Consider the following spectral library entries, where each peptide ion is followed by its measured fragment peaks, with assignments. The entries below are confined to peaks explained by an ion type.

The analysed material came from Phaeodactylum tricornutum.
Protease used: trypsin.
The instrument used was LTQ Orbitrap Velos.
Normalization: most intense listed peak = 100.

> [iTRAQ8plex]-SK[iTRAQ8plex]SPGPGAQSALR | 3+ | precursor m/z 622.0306
Mz = 175.119, abundance = 54, label = y1; Mz = 392.238, abundance = 18, label = b1; Mz = 400.225, abundance = 13, label = y8(2+); Mz = 412.774, abundance = 17, label = b2(2+); Mz = 456.287, abundance = 54, label = b3(2+);
Mz = 477.258, abundance = 13, label = y10(2+); Mz = 533.325, abundance = 13, label = b5(2+); Mz = 557.306, abundance = 13, label = y5-17; Mz = 702.391, abundance = 14, label = y7; Mz = 780.438, abundance = 100, label = b11-17(2+);
Mz = 799.438, abundance = 41, label = y8; Mz = 856.457, abundance = 23, label = y9; Mz = 953.517, abundance = 75, label = y10; Mz = 1040.556, abundance = 34, label = y11
Est. probability: 99%

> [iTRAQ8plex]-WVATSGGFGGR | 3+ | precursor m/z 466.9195
Mz = 158.091, abundance = 12, label = y1-17; Mz = 159.091, abundance = 17, label = immonium W; Mz = 175.118, abundance = 43, label = y1; Mz = 289.159, abundance = 14, label = y3; Mz = 463.294, abundance = 21, label = a1;
Mz = 491.288, abundance = 100, label = b1; Mz = 493.249, abundance = 26, label = y5; Mz = 550.272, abundance = 61, label = y6; Mz = 590.356, abundance = 43, label = b2; Mz = 619.285, abundance = 16, label = y7-18;
Mz = 637.303, abundance = 31, label = y7; Mz = 661.391, abundance = 12, label = b3; Mz = 738.354, abundance = 31, label = y8; Mz = 791.374, abundance = 16, label = y9-18; Mz = 809.389, abundance = 23, label = y9
Est. probability: 99%

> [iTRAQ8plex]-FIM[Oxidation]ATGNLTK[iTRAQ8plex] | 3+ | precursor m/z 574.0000
Mz = 172.071, abundance = 2, label = internal-GN; Mz = 200.138, abundance = 2, label = internal-NL-28; Mz = 215.136, abundance = 2, label = internal-LT; Mz = 228.135, abundance = 2, label = internal-NL; Mz = 273.120, abundance = 4, label = internal-TGN;
Mz = 276.684, abundance = 6, label = y2(2+); Mz = 305.210, abundance = 7, label = intact tag; Mz = 333.229, abundance = 3, label = y3(2+); Mz = 344.156, abundance = 2, label = internal-ATGN; Mz = 390.252, abundance = 2, label = y4(2+);
Mz = 409.753, abundance = 3, label = y5-18(2+); Mz = 410.242, abundance = 2, label = y5-17(2+); Mz = 451.316, abundance = 53, label = y1; Mz = 452.277, abundance = 18, label = b1; Mz = 460.772, abundance = 2, label = y6-17(2+);
Mz = 469.283, abundance = 2, label = y6(2+); Mz = 496.286, abundance = 2, label = y7-17(2+); Mz = 552.363, abundance = 100, label = y2; Mz = 565.363, abundance = 30, label = b2; Mz = 567.998, abundance = 33, label = precursor-18(3+);
Mz = 626.347, abundance = 3, label = y9-17(2+); Mz = 647.441, abundance = 3, label = y3-18; Mz = 665.448, abundance = 15, label = y3; Mz = 712.397, abundance = 21, label = b3; Mz = 779.492, abundance = 10, label = y4;
Mz = 783.436, abundance = 18, label = b4; Mz = 818.503, abundance = 2, label = y5-18; Mz = 819.485, abundance = 11, label = y5-17; Mz = 836.513, abundance = 20, label = y5; Mz = 884.483, abundance = 10, label = b5;
Mz = 920.540, abundance = 3, label = y6-17; Mz = 937.560, abundance = 7, label = y6; Mz = 941.502, abundance = 10, label = b6; Mz = 991.570, abundance = 5, label = y7-17; Mz = 1008.585, abundance = 4, label = y7;
Mz = 1055.546, abundance = 34, label = b7; Mz = 1168.638, abundance = 3, label = b8
Est. probability: 99%

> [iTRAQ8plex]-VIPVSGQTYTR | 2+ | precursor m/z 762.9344
Mz = 112.086, abundance = 7, label = immonium R-17; Mz = 136.075, abundance = 10, label = immonium Y; Mz = 158.091, abundance = 4, label = y1-17; Mz = 175.118, abundance = 41, label = y1; Mz = 259.140, abundance = 9, label = y2-17;
Mz = 284.161, abundance = 11, label = internal-PVS; Mz = 374.163, abundance = 6, label = internal-SGQT; Mz = 376.280, abundance = 23, label = a1; Mz = 404.276, abundance = 100, label = b1; Mz = 439.223, abundance = 7, label = y3;
Mz = 469.241, abundance = 11, label = internal-PVSGQ; Mz = 517.360, abundance = 16, label = b2; Mz = 540.277, abundance = 9, label = y4; Mz = 725.345, abundance = 7, label = y6; Mz = 812.392, abundance = 14, label = y7;
Mz = 911.457, abundance = 10, label = y8; Mz = 991.485, abundance = 11, label = y9-17; Mz = 1008.508, abundance = 72, label = y9; Mz = 1121.594, abundance = 27, label = y10
Est. probability: 99%

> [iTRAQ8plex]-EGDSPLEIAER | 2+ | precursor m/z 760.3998
Mz = 102.055, abundance = 14, label = immonium E; Mz = 112.087, abundance = 9, label = immonium R-17; Mz = 158.091, abundance = 16, label = y1-17; Mz = 175.119, abundance = 100, label = y1; Mz = 287.134, abundance = 10, label = y2-17;
Mz = 340.187, abundance = 29, label = internal-PLE; Mz = 358.171, abundance = 11, label = y3-17; Mz = 375.199, abundance = 18, label = y3; Mz = 406.256, abundance = 8, label = a1; Mz = 427.220, abundance = 11, label = internal-SPLE;
Mz = 434.253, abundance = 41, label = b1; Mz = 488.282, abundance = 42, label = y4; Mz = 491.269, abundance = 6, label = b2; Mz = 606.301, abundance = 35, label = b3; Mz = 617.325, abundance = 11, label = y5;
Mz = 665.337, abundance = 7, label = a4; Mz = 675.319, abundance = 13, label = b4-18; Mz = 693.333, abundance = 37, label = b4; Mz = 730.416, abundance = 5, label = y6; Mz = 751.392, abundance = 6, label = precursor-18(2+);
Mz = 827.462, abundance = 30, label = y7; Mz = 875.479, abundance = 4, label = a6; Mz = 896.488, abundance = 7, label = y8-18; Mz = 897.475, abundance = 4, label = y8-17; Mz = 903.469, abundance = 13, label = b6;
Mz = 914.493, abundance = 96, label = y8; Mz = 1004.517, abundance = 6, label = a7; Mz = 1029.530, abundance = 5, label = y9; Mz = 1032.505, abundance = 28, label = b7; Mz = 1068.522, abundance = 4, label = y10-18;
Mz = 1086.543, abundance = 48, label = y10
Est. probability: 99%

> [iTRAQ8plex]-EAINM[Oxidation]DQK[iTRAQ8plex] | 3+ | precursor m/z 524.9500
Mz = 290.190, abundance = 8, label = y2(2+); Mz = 305.211, abundance = 25, label = intact tag; Mz = 377.113, abundance = 12, label = internal-NM[Oxidation]D; Mz = 389.219, abundance = 5, label = y4-64(2+); Mz = 412.705, abundance = 5, label = y4-17(2+);
Mz = 421.222, abundance = 24, label = y4(2+); Mz = 434.253, abundance = 40, label = b1; Mz = 446.240, abundance = 5, label = y5-64(2+); Mz = 451.316, abundance = 100, label = y1; Mz = 469.731, abundance = 9, label = y5-17(2+);
Mz = 478.244, abundance = 50, label = y5(2+); Mz = 503.622, abundance = 55, label = precursor-64(3+); Mz = 505.290, abundance = 95, label = b2; Mz = 518.950, abundance = 14, label = precursor-18(3+); Mz = 519.280, abundance = 25, label = precursor-17(3+);
Mz = 562.347, abundance = 20, label = y2-17; Mz = 579.374, abundance = 40, label = y2; Mz = 618.373, abundance = 97, label = b3; Mz = 676.391, abundance = 5, label = y3-18; Mz = 677.371, abundance = 7, label = y3-17;
Mz = 694.401, abundance = 60, label = y3; Mz = 732.417, abundance = 65, label = b4; Mz = 841.434, abundance = 11, label = y4; Mz = 879.452, abundance = 8, label = b5; Mz = 955.479, abundance = 10, label = y5;
Mz = 994.476, abundance = 10, label = b6
Est. probability: 90%